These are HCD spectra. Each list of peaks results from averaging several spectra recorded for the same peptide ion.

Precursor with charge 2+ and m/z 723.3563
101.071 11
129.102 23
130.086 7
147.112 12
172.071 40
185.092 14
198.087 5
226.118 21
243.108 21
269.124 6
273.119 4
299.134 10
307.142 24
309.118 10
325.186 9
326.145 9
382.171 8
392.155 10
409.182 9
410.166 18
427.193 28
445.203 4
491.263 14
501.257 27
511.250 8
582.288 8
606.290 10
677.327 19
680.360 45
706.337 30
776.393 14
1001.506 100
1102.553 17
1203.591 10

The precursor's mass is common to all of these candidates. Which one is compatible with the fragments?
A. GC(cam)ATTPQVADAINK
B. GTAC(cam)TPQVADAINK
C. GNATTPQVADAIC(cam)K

C, peptide GNATTPQVADAIC(cam)K.

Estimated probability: 0.99
Interpreted peaks:
101.071,imm Q
129.102,y1-H2O
130.086,y1-NH3
147.112,y1
172.071,b2
226.118,int(PQ)
243.108,b3
307.142,y2
325.186,int(PQV)
326.145,b4-H2O
427.193,b5-H2O
445.203,b5
491.263,y4
501.257,y9^2
511.250,int(PQVAD)
582.288,int(PQVADA)
606.290,y5
677.327,y6
776.393,y7
1001.506,y9
1102.553,y10
1203.591,y11